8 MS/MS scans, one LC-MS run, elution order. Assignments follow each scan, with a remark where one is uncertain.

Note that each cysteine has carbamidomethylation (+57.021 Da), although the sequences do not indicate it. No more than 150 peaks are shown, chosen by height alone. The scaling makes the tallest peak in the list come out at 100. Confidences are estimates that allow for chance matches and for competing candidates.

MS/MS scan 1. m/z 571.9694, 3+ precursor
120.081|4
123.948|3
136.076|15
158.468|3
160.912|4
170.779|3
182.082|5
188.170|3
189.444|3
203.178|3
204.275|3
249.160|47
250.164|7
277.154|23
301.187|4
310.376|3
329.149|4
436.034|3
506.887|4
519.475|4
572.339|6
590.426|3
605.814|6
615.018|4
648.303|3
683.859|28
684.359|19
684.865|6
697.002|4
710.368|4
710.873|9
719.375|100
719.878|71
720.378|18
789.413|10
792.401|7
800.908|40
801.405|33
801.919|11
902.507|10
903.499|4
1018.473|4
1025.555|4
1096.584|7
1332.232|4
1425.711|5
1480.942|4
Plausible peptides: {"IYAGVNGHLDGIELSR": "90%"}
Precursor mass error: +1.0 ppm | Bond coverage: 7 of 15 | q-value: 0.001 | Protein match: ATP synthase subunit alpha, mitochondrial (ATP1, P07251) | Measured neutral mass: 1712.886 Da | Residues the ladder does not order: G4-N6, G7-H8, D10-I12, E13-R16
Peak annotations:
- 136.076: Imm-Y
- 249.160: a_2+
- 250.164: a_2+ iso1
- 277.154: b_2+
- 605.814: b_12++
- 683.859: y_13++
- 684.359: y_13++ iso1
- 684.865: y_13++ iso2
- 710.368: y_14-H2O++
- 710.873: y_14-NH3++
- 719.375: y_14++
- 719.878: y_14++ iso1
- 720.378: y_14++ iso2
- 789.413: y_7+
- 792.401: y_15-NH3++
- 800.908: y_15++
- 801.405: y_15++ iso1
- 902.507: y_8+
- 1096.584: y_10+

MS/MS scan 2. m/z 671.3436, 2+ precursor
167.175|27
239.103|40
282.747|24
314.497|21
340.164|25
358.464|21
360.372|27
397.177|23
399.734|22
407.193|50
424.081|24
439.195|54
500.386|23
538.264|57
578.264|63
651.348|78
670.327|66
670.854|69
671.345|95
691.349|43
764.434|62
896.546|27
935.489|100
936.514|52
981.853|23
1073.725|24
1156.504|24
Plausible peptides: {"SHDVVIIGGGPAGY": "90%"}
Precursor mass error: +0.1 ppm | Bond coverage: 6 of 13 | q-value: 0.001 | Protein match: Dihydrolipoyl dehydrogenase, mitochondrial (LPD1, P09624) | Measured neutral mass: 1340.673 Da | Residues the ladder does not order: S1-V4, P11-A12, G13-Y14
Peak annotations:
- 239.103: y_2+
- 407.193: y_4+
- 439.195: b_4+
- 538.264: b_5+
- 578.264: y_7+
- 651.348: b_6+
- 671.345: precursor++
- 691.349: y_8+
- 764.434: b_7+
- 935.489: b_10+

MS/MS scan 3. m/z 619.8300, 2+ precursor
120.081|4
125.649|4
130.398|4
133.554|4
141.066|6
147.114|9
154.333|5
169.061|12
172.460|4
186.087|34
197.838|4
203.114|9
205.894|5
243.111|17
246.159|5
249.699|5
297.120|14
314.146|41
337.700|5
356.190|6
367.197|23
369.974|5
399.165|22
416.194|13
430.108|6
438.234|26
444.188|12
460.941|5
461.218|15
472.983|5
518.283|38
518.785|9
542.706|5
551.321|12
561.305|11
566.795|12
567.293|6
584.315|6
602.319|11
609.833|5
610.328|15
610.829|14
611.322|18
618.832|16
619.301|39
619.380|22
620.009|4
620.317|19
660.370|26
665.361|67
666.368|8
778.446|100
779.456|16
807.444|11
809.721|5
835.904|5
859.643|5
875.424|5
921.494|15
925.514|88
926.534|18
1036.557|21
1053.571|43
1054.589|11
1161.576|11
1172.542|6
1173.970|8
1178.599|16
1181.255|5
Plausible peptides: {"ANQFINLAGYK": "99%"}
Precursor mass error: -0.1 ppm | Bond coverage: 9 of 10 | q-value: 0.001 | Protein match: Cytochrome b-c1 complex subunit 7, mitochondrial (QCR7, P00128) | Measured neutral mass: 1237.645 Da | Residues the ladder does not order: G9-Y10
Peak annotations:
- 120.081: Imm-F
- 147.114: y_1+
- 169.061: b_2-NH3+
- 186.087: b_2+
- 243.111: int(NQ)
- 297.120: b_3-NH3+
- 314.146: b_3+
- 356.190: int(NLAG)
- 367.197: y_3+
- 438.234: y_4+
- 444.188: b_4-NH3+
- 461.218: b_4+
- 551.321: y_5+
- 584.315: y_10++
- 611.322: precursor-NH3++
- 665.361: y_6+
- 666.368: y_6+ iso1
- 778.446: y_7+
- 779.456: y_7+ iso1
- 925.514: y_8+
- 1036.557: y_9-NH3+
- 1053.571: y_9+

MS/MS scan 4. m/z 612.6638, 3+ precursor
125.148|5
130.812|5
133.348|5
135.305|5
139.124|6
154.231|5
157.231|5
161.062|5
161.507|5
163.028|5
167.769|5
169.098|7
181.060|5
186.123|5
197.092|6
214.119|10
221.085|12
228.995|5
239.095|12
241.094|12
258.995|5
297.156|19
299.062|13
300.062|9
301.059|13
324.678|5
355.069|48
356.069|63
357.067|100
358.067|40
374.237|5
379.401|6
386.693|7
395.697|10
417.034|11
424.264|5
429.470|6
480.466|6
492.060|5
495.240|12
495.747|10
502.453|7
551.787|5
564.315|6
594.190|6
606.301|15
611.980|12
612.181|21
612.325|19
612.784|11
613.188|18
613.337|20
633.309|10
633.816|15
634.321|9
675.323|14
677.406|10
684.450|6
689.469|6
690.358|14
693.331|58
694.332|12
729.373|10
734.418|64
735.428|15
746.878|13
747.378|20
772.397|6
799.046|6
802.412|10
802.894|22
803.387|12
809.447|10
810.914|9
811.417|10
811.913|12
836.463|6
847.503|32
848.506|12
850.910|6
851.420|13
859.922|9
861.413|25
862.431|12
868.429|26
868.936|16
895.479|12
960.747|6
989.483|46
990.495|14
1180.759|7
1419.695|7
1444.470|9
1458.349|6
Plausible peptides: {"RGQTYSPAQIGGFVLNK": "99%"}
Precursor mass error: +0.3 ppm | Bond coverage: 8 of 16 | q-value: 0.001 | Protein match: Import motor subunit, mitochondrial (SSC1, P0CS90) | Measured neutral mass: 1834.970 Da | Residues the ladder does not order: R1-Y5, G12-V14, L15-K17
Peak annotations:
- 297.156: int(PAQ)
- 374.237: y_3+
- 386.693: b_7-H2O++
- 395.697: b_7++
- 495.240: b_9++
- 551.787: b_10++
- 606.301: b_5+
- 675.323: b_6-H2O+
- 677.406: y_6+
- 693.331: b_6+
- 694.332: b_6+ iso1
- 734.418: y_7+
- 847.503: y_8+
- 848.506: y_8+ iso1
- 861.413: b_8+
- 989.483: b_9+
- 990.495: b_9+ iso1

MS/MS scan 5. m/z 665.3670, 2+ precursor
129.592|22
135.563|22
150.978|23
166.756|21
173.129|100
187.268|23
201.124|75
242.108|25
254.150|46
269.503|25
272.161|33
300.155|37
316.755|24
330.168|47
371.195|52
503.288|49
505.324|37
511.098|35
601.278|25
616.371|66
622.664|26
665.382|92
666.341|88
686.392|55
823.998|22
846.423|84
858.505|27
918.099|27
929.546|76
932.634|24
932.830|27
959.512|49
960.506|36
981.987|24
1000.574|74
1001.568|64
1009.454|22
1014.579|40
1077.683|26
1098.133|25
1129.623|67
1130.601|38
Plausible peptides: {"SLEAAEILQK[+100.0160]K": "80%", "SLEAAEILQKK[+100.0160]": "10%"}
Protein match: Pyruvate dehydrogenase E1 component subunit beta, mitochondrial (PDB1, P32473) | Measured neutral mass: 1328.719 Da
Peak annotations, assuming the first:
- 173.129: a_2+
- 201.124: b_2+
- 330.168: b_3+
- 503.288: y_3+
- 601.278: b_6+
- 616.371: y_4+
- 858.505: y_6+
- 929.546: y_7+
- 1000.574: y_8+
- 1001.568: y_8+ iso1
- 1129.623: y_9+

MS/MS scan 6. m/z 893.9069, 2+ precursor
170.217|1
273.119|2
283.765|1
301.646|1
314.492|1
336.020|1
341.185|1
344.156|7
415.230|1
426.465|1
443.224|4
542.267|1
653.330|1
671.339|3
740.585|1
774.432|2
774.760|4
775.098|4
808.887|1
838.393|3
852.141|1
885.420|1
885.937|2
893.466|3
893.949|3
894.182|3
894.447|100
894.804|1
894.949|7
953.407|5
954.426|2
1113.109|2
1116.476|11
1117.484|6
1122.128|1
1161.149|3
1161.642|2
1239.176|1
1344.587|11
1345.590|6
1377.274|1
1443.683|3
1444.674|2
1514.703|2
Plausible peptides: {"SGQAVK[+100.0160]YDGAFDCLR": "40%"}
Measured neutral mass: 1785.799 Da
Peak annotations:
- 273.119: b_3+
- 344.156: b_4+
- 415.230: a_5+
- 443.224: b_5+
- 653.330: b_6-H2O+
- 671.339: b_6+
- 838.393: y_7+
- 953.407: y_8+
- 1116.476: y_9+
- 1117.484: y_9+ iso1
- 1344.587: y_10+
- 1345.590: y_10+ iso1
- 1443.683: y_11+
- 1444.674: y_11+ iso1
- 1514.703: y_12+

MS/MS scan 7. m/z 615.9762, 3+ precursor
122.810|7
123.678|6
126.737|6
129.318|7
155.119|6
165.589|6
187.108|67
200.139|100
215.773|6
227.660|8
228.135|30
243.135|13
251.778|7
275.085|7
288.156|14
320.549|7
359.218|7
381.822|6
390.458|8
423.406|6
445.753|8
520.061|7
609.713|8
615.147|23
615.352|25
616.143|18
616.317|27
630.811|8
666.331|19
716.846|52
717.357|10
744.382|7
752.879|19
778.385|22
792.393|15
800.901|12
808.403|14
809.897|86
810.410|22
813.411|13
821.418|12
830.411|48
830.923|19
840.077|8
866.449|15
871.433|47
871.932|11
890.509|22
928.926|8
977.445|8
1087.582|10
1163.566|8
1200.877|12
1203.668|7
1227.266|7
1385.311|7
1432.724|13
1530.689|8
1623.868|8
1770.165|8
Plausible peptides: {"NINDLLNKDFYHATPA": "90%"}
Precursor mass error: +0.6 ppm | Bond coverage: 7 of 15 | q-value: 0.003 | Protein match: Non-selective voltage-gated ion channel 1 (POR1, P04840) | Measured neutral mass: 1844.907 Da | Residues the ladder does not order: D4-L6, N7-H12, P15-A16
Peak annotations:
- 187.108: y_2+
- 200.139: a_2+
- 228.135: b_2+
- 288.156: y_3+
- 744.382: b_12++
- 752.879: y_13++
- 800.901: y_14-H2O++
- 809.897: y_14++
- 821.418: b_14-H2O++
- 830.411: b_14++
- 866.449: y_15++
- 1163.566: y_10+

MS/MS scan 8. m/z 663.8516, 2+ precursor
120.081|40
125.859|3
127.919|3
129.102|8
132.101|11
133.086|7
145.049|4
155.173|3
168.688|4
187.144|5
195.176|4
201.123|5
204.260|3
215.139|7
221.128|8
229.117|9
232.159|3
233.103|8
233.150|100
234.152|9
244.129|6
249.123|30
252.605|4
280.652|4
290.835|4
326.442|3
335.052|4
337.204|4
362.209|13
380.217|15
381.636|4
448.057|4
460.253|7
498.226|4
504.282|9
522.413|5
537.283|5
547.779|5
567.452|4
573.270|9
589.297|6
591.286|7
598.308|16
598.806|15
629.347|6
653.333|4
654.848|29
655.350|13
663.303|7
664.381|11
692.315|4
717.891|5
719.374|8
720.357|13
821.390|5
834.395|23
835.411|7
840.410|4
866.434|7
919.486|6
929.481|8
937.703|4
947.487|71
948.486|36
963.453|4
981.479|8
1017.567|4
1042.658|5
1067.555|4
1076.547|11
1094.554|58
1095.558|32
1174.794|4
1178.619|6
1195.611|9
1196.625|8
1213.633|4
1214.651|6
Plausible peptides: {"LDKFTDGGLFTL": "99%"}
Precursor mass error: +1.5 ppm | Bond coverage: 8 of 11 | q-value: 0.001 | Protein match: Cytochrome b-c1 complex subunit 2, mitochondrial (QCR2, P07257) | Measured neutral mass: 1325.689 Da | Residues the ladder does not order: K3-F4, T5-D6
Peak annotations:
- 120.081: Imm-F
- 132.101: y_1+
- 201.123: a_2+
- 215.139: y_2-H2O+
- 221.128: int(FT-CO)
- 229.117: b_2+
- 233.150: y_2+
- 234.152: y_2+ iso1
- 244.129: int(DK)
- 249.123: int(FT)
- 362.209: y_3-H2O+
- 380.217: y_3+
- 504.282: b_4+
- 547.779: b_10++
- 589.297: b_11-H2O++
- 598.308: b_11++
- 598.806: b_11++ iso1
- 654.848: precursor-H2O++
- 655.350: precursor-H2O++ iso1
- 720.357: b_6+
- 834.395: b_8+
- 919.486: a_9+
- 929.481: b_9-H2O+
- 947.487: b_9+
- 948.486: b_9+ iso1
- 1076.547: b_10-H2O+
- 1094.554: b_10+
- 1095.558: b_10+ iso1
- 1195.611: b_11+
- 1213.633: y_11+

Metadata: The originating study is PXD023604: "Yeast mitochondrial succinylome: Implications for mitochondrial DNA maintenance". Biological source: Saccharomyces cerevisiae. Sample details: material: mitochondria (mitoplasts); genotype: wild type; extract: anti-succinyllysine enrichment. Peptides were produced with trypsin as the protease. Instrument and fragmentation method: LTQ Orbitrap Elite, HCD.